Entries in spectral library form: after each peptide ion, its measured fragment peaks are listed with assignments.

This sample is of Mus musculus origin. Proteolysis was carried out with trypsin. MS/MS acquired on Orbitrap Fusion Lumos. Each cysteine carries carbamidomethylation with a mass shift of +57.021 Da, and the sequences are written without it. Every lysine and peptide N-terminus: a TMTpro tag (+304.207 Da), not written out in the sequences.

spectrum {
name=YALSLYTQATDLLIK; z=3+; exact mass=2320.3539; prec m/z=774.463
#M/Z,I,annotation
101.071,140,Imm-Q
119.082,71,
120.081,52,
136.076,762,Imm-Y
155.082,39,
195.077,46,
200.104,41,int. QA
201.125,42,int. LS
212.104,47,int. TQ-H2O
217.084,40,int. TD
230.083,37,
230.114,255,int. TQ
230.171,186,
237.125,48,int. YT-CO
247.108,94,int. YT-H2O
265.119,65,int. YT
270.110,46,int. ATD-H2O
283.142,42,int. TQA-H2O
288.122,40,int. ATD
301.154,63,int. TQA
305.216,136,tag ion
330.168,39,int. TDL
360.195,44,
361.216,139,
370.221,47,
375.168,41,int. YTQ-H2O
388.293,39,
393.179,35,int. YTQ
398.168,59,
416.177,38,int. QATD
417.758,121,
440.287,37,a(1)
450.319,34,
451.322,999,y(1)
452.332,153,
468.281,213,b(1)
539.318,298,b(2)
549.816,62,
558.329,64,
558.822,129,
564.407,811,y(2)
598.391,142,
600.404,38,
613.844,52,
624.411,43,a(3)
652.402,431,b(3)
658.368,67,
677.492,307,y(3)
711.454,46,
721.424,532,b(4)-H2O
739.434,859,b(4)
790.575,91,y(4)
824.526,80,a(5)
834.508,322,b(5)-H2O
852.519,835,b(5)
905.601,56,y(5)
923.375,64,
924.380,92,
987.583,59,a(6)
1006.647,44,y(6)
1015.583,332,b(6)
1037.471,55,
1098.624,77,b(7)-H2O
1116.634,119,b(7)
}
Match probability: 99%

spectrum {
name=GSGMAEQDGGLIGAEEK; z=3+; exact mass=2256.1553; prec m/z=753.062
#M/Z,I,annotation
101.072,165,Imm-Q
102.056,241,Imm-E
110.072,162,
111.982,78,
137.504,75,
175.120,116,
201.087,119,
213.090,81,
230.079,114,int. DGG
230.172,266,
240.100,137,
244.094,141,
300.190,72,
301.112,84,
305.215,211,tag ion
331.997,79,
354.689,190,
418.298,482,
436.223,75,
449.268,80,b(2)
451.324,540,y(1)
506.293,228,b(3)
531.386,196,
580.367,313,y(2)
581.363,72,
609.332,146,
632.434,109,
637.332,937,b(4)
638.327,342,
646.409,101,
691.400,89,y(3)-H2O
708.366,999,b(5)
709.387,645,
710.405,131,
717.474,93,
780.444,116,y(4)
837.440,978,
838.428,374,
912.457,79,
950.559,130,y(6)
1080.523,78,b(8)
1138.524,82,
1194.553,301,b(10)
1308.620,103,
1350.770,85,
}
Match probability: 99%

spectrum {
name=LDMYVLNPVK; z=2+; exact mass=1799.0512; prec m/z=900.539
#M/Z,I,annotation
110.072,527,
115.087,67,
120.082,113,
136.077,74,Imm-Y
174.153,61,
175.120,65,
230.172,583,
257.141,63,
258.093,68,
262.152,332,
267.111,137,
285.135,115,
299.209,54,
305.216,405,tag ion
316.707,177,
342.706,93,
343.206,97,
376.289,152,
388.213,104,
388.290,121,
390.305,112,a(1)
399.251,62,
399.751,93,
404.286,290,
414.180,64,
418.301,296,b(1)
451.323,850,y(1)
473.265,69,
491.325,66,
502.276,63,
518.328,417,
533.328,651,b(2)
550.396,84,y(2)
556.295,74,
562.352,54,
579.384,103,
636.375,132,a(3)
647.444,935,y(3)
664.369,546,b(3)
684.403,92,
726.382,58,
742.446,218,
761.490,276,y(4)
775.414,201,
799.440,300,a(4)
827.433,999,b(4)
874.570,157,y(5)
888.506,62,
889.508,78,
898.506,121,a(5)
926.500,807,b(5)
956.571,101,
1002.541,150,
1003.560,156,
1004.540,96,
1039.588,342,b(6)
1101.624,95,
1102.609,152,
1125.625,89,
1153.624,324,b(7)
1215.688,58,
1643.766,92,
1644.789,133,
1645.751,71,
}
Match probability: 99%

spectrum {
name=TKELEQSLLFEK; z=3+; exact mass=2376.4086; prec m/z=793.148
#M/Z,I,annotation
110.072,233,
116.071,176,
120.081,905,Imm-F
135.537,164,
173.150,201,
196.633,184,
227.104,771,
230.172,999,
233.182,188,
258.111,226,
261.094,379,
276.135,245,
305.216,656,tag ion
376.256,250,
386.223,262,
390.305,258,
406.271,266,
418.301,441,
451.323,903,y(1)
470.306,201,
484.310,489,b(3) 2+
505.337,292,
508.279,218,
541.368,204,
565.372,765,
580.364,596,y(2)
605.374,705,b(5) 2+
619.365,673,
669.404,364,b(6) 2+
669.904,530,b(6) 2+ isotope
678.455,433,
687.376,217,
690.391,586,
704.419,332,
712.921,621,b(7) 2+
713.423,640,b(7) 2+ isotope
719.424,263,
720.428,506,
727.435,814,y(3)
755.466,286,
761.446,502,
769.466,228,b(8) 2+
769.968,265,b(8) 2+ isotope
789.448,419,
807.456,938,
812.501,276,
840.526,367,y(4)
926.584,228,
1033.540,356,
1048.557,223,
1109.157,253,
1111.660,232,
1430.793,258,
}
Match probability: 99%

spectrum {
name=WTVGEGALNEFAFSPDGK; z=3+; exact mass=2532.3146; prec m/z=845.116
#M/Z,I,annotation
102.056,63,Imm-E
120.081,516,Imm-F
157.098,82,int. VG
185.093,72,int. SP
187.072,119,int. GE
191.119,76,int. FA-CO
213.088,72,int. PD
216.099,66,int. NE-CO
219.113,69,int. FA
226.084,126,int. NE-H2O
228.135,127,int. LN
230.171,143,
235.109,59,int. FS
244.094,436,int. NE
305.216,144,tag ion
315.130,43,int. GEGA
337.205,44,
345.157,42,
351.710,49,y(4)-H2O 2+
357.178,92,int. LNE
360.716,248,y(4) 2+
374.720,41,
385.155,185,
388.290,57,
391.164,83,int. NEF
393.214,63,
451.322,190,y(1)
453.756,44,
458.749,59,
463.303,62,a(1)
467.753,360,
484.224,149,
486.227,74,
491.297,268,b(1)
503.272,179,
508.344,630,y(2)
548.381,85,
574.335,93,b(2)-H2O
583.292,100,
592.343,325,b(2)
623.371,374,y(3)
645.427,186,
663.420,65,a(3)
671.305,55,
672.353,50,
673.402,145,b(3)-H2O
681.357,471,
691.413,634,b(3)
720.423,999,y(4)
732.469,62,
748.434,238,b(4)
807.456,376,y(5)
849.484,53,a(5)
877.476,338,b(5)
934.501,371,b(6)
954.524,163,y(6)
977.541,122,a(7)
987.526,57,b(7)-H2O
1005.535,837,b(7)
1025.559,69,y(7)
1118.622,252,b(8)
1232.666,52,b(9)
1361.716,59,b(10)
1362.715,62,b(10) isotope
}
Match probability: 99%